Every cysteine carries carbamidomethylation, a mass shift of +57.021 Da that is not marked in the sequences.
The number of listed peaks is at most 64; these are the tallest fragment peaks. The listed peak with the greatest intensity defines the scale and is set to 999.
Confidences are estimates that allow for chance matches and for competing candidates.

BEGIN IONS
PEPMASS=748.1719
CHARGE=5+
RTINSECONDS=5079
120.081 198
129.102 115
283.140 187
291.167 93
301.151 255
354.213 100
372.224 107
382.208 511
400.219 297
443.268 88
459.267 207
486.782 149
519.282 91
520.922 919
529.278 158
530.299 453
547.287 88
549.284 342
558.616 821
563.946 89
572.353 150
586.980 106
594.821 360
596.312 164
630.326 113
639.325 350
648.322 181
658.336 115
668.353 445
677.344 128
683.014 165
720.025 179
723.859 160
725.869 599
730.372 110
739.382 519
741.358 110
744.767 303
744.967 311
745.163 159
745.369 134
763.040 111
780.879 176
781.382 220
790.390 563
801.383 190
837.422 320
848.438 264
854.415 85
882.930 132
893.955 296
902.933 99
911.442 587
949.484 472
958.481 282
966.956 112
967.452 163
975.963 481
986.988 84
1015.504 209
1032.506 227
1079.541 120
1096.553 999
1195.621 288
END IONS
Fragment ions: 459.267 is y5 | 572.353 is y6 +I | 443.268 is y10++ | 486.782 is y11++ +S | 530.299 is y12++ +S | 594.821 is y13++ +E | 668.353 is y14++ +F | 725.869 is y15++ +D | 790.390 is y16++ +E | 854.415 is y17++ +Q | 882.930 is y18++ +G | 911.442 is y19++ +G | 975.963 is y20++ +E | 1032.506 is y21++ +L | 723.859 is b11++ | 780.879 is b12++ +N | 520.922 is b12+++ | 837.422 is b13++ +L | 558.616 is b13+++ | 893.955 is b14++ +L | 596.312 is b14+++ | 958.481 is b15++ +E | 639.325 is b15+++ | 986.988 is b16++ +G | 658.336 is b16+++ | 1015.504 is b17++ +G | 677.344 is b17+++ | 1079.541 is b18++ +Q | 720.025 is b18+++ | 763.040 is b19+++ +E | 801.383 is b20+++ +D | 781.382 is y16-H2O++ | 902.933 is y19-NH3++ | 966.956 is y20-H2O++ | 967.452 is y20-NH3++ | 949.484 is b15-H2O++ | 744.767 is precursor-NH3^5 | 120.081 is Imm-F | 744.967 is precursor-NH3^5 isotope | 745.163 is precursor-NH3^5 2nd isotope | 745.369 is precursor-NH3^5 3rd isotope
Possible peptides: {"M[+15.9949]RLEKEIETYHNLLEGGQEDFESSGAGKIGLGGR": "90%"}
Modified residues: oxidation on M1
Formula: C159H254N46O56S
Calculated mass: 3735.8163 Da
Mass error: +1.8 ppm
Intensity explained: 68%
Protein: Keratin, type I cytoskeletal 9 (KRT9, P35527)
Location: 445-478
Organism: Homo sapiens
Order not shown by the fragments: M1-H11, G25-K28, G30-R34

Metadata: The analysed material came from Homo sapiens. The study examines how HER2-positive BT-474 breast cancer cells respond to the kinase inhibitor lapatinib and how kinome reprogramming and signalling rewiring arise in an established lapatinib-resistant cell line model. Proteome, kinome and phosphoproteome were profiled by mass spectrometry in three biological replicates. Sample conditions: material: cultured breast cancer cells. The protease used was trypsin. Peptide fragmentation: HCD.